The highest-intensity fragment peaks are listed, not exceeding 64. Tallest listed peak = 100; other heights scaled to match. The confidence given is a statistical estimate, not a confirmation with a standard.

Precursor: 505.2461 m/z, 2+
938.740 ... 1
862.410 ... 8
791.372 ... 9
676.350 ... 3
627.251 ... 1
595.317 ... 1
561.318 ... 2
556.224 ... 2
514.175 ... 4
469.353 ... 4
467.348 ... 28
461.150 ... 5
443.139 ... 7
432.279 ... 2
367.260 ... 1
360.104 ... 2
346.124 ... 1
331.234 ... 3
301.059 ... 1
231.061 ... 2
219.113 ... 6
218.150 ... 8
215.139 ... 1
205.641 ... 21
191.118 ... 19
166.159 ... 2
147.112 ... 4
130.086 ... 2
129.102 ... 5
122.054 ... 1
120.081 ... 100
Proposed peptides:
- FADDETIAK: very strong, 99%
Formula: C44H68N10O17
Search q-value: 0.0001
From protein: Serine hydroxymethyltransferase (glyA, Q8U039)
Protein positions: 241-249
Organism: Pyrococcus furiosus
Measured neutral mass: 1008.478 Da
Order not fixed by the main ion series: none
Peak labels:
mz,ion
120.081,immonium F
129.102,y1-H2O
130.086,y1-NH3
147.112,y1
191.118,a2
215.139,internal TI
218.150,y2
219.113,b2
231.061,internal DD
331.234,y3
346.124,internal DET
360.104,internal DDE
432.279,y4
461.150,internal DDET
561.318,y5
676.350,y6
791.372,y7
862.410,y8

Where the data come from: Taxonomy: Pyrococcus furiosus. Recorded for this sample: material: His-tag affinity eluate from cell lysate; genotype: His-tagged rpoD (RNA polymerase subunit D); treatment: pulldown bait: His-tagged RNA polymerase; time: 12 hours growth; medium: half-strength SME with yeast extract, peptone, pyruvate; setting: 95 °C, anaerobic. Proteins were proteolysed with trypsin. MS/MS acquired on Q Exactive HF.